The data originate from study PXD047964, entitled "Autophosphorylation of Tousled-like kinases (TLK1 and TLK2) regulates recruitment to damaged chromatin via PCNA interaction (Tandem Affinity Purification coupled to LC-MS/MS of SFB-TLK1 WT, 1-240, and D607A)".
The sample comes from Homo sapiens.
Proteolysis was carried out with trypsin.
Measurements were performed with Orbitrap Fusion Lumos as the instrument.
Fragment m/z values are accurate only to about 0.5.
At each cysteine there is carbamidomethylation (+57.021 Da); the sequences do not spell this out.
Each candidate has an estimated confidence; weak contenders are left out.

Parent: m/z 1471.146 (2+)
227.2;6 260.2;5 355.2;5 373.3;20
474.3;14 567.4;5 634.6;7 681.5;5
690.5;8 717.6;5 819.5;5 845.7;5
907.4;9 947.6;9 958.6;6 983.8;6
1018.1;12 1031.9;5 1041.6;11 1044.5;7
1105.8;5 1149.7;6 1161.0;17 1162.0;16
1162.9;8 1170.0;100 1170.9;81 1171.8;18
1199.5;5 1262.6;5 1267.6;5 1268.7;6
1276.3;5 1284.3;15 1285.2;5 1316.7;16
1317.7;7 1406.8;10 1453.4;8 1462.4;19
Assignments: 260.2 b3, 373.3 y3, 474.3 y4, 690.5 y6, 819.5 y7, 907.4 b9, 947.6 y8, 1018.1 y19++, 1044.5 b10, 1149.7 y10, 1170.0 b23++, 1262.6 y11, 1284.3 y24++, 1406.8 y13, 1462.4 precursor-H2O++
Suggested sequence: ASTN(deam)N(deam)ESSNHSFGSLGSLSDKESETPEK
Posterior probability: 0.50
Other candidates: ASTN(deam)NESSN(deam)HSFGSLGSLSDKESETPEK (confidence 0.35); ASTNN(deam)ESSN(deam)HSFGSLGSLSDKESETPEK (confidence 0.10)
Positional isomers that this scan does not fully resolve.
Protein match: Serine/threonine-protein kinase tousled-like 1 (TLK1, Q9UKI8); Protein positions: 87-114; Protein's organism: Homo sapiens; Measured neutral mass: 2940.277 Da